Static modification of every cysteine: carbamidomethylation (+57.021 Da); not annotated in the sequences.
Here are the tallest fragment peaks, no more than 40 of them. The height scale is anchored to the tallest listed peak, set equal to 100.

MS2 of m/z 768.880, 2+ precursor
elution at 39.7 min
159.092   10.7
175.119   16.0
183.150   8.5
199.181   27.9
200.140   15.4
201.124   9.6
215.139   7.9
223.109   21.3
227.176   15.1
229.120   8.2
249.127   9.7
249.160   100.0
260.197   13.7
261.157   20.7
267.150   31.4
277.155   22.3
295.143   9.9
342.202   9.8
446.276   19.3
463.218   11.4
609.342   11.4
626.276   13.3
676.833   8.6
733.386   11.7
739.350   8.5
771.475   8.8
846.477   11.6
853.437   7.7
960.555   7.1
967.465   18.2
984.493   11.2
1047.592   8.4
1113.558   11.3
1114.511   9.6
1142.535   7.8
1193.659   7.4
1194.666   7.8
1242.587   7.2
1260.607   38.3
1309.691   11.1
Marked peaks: a2 at 249.16, y9 at 1260.61, b2 at 277.16, y3 at 446.28, y7-NH3 at 967.47, y2 at 260.20, y4 at 609.34, y7 at 984.49, immonium W at 159.09, y6-NH3 at 853.44, y9-H2O at 1242.59
Candidate: YIFENNFYWLK (prob. 99%)
Mods: none; Molecular formula: C78H101N15O18; Calculated monoisotopic mass: 1535.7449 Da; Explained intensity: 42%; Order not shown by the fragments: Y1-I2, F3-E4, N5-F7, L10-K11

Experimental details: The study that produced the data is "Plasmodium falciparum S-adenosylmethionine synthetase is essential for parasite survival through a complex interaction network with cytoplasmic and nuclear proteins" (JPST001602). Experimental condition: organism: Plasmodium falciparum; strain: NF54; extract: streptavidin pull-down of biotinylated proteins; method: nanoLC-MS/MS Orbitrap Exploris 480 DDA positive mode. Enzymatic digestion was performed using trypsin. Acquired with HCD fragmentation.